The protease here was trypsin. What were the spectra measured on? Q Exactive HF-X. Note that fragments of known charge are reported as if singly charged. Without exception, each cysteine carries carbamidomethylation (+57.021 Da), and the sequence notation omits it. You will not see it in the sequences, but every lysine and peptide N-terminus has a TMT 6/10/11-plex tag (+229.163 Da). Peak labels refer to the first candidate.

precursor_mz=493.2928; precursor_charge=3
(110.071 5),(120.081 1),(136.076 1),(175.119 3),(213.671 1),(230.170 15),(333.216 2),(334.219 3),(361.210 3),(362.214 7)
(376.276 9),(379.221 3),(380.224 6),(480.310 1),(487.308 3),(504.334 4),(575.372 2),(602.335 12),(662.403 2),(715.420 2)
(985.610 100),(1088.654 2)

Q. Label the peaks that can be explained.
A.
230.170 tag ion
376.276 y1+
487.308 b3+
504.334 y2+
575.372 y3+
602.335 b4+
662.403 y4+
715.420 b5+

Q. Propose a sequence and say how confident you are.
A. LGSDLTSAQK - 0.99